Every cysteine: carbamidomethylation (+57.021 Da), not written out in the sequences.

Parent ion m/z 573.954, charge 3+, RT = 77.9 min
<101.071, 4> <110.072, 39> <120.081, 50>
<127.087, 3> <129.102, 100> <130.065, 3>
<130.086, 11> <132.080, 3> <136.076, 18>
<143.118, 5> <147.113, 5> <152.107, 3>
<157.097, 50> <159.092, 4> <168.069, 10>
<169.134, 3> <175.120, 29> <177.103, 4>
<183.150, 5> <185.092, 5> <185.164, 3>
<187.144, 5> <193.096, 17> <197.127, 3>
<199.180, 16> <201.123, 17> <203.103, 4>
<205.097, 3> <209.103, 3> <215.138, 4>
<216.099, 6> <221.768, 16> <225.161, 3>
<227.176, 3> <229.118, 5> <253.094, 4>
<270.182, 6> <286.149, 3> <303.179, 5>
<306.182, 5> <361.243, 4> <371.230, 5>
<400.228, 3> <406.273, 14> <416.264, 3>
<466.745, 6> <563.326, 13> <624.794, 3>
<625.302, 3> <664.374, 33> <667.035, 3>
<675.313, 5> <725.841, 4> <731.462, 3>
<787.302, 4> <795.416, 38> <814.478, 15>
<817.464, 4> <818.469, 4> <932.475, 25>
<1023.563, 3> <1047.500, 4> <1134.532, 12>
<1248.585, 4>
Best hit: (+43.01)-LLTTNSDHMTFLQR (very high)
Modifications: carbamylation on the N-terminus
Calculated monoisotopic mass: 1718.8410 Da
Intensity explained: 68%
Measured neutral mass: 1718.840 Da
Labelled peaks:
<101.071, 4>[imm Q] <110.072, 39>[imm H] <120.081, 50>[imm F]
<127.087, 3>[unassigned] <129.102, 100>[a1] <130.065, 3>[unassigned]
<130.086, 11>[unassigned] <132.080, 3>[unassigned] <136.076, 18>[unassigned]
<143.118, 5>[unassigned] <147.113, 5>[unassigned] <152.107, 3>[unassigned]
<157.097, 50>[b1] <159.092, 4>[unassigned] <168.069, 10>[unassigned]
<169.134, 3>[unassigned] <175.120, 29>[y1] <177.103, 4>[unassigned]
<183.150, 5>[unassigned] <185.092, 5>[int(TT-18)] <185.164, 3>[unassigned]
<187.144, 5>[int(LT-28)] <193.096, 17>[unassigned] <197.127, 3>[int(LT-18)]
<199.180, 16>[unassigned] <201.123, 17>[unassigned] <203.103, 4>[int(TT)]
<205.097, 3>[unassigned] <209.103, 3>[unassigned] <215.138, 4>[int(LT)]
<216.099, 6>[int(TN)] <221.768, 16>[unassigned] <225.161, 3>[unassigned]
<227.176, 3>[unassigned] <229.118, 5>[unassigned] <253.094, 4>[int(DH)]
<270.182, 6>[b2] <286.149, 3>[y2-17] <303.179, 5>[y2]
<306.182, 5>[unassigned] <361.243, 4>[unassigned] <371.230, 5>[b3]
<400.228, 3>[unassigned] <406.273, 14>[unassigned] <416.264, 3>[y3]
<466.745, 6>[y7^2] <563.326, 13>[y4] <624.794, 3>[y10^2]
<625.302, 3>[y10^2+i] <664.374, 33>[y5] <667.035, 3>[unassigned]
<675.313, 5>[y11^2] <725.841, 4>[y12^2] <731.462, 3>[unassigned]
<787.302, 4>[unassigned] <795.416, 38>[y6] <814.478, 15>[unassigned]
<817.464, 4>[unassigned] <818.469, 4>[unassigned] <932.475, 25>[y7]
<1023.563, 3>[unassigned] <1047.500, 4>[y8] <1134.532, 12>[y9]
<1248.585, 4>[y10]

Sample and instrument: The specimen is from Homo sapiens. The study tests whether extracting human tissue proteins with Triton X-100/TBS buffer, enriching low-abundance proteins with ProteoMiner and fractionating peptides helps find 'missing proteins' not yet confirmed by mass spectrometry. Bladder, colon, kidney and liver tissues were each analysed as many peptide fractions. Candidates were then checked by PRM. The sample: material: liver tissue; method: LC-MS/MS, Q Exactive HF. Proteins were digested with trypsin. Fragmentation by HCD.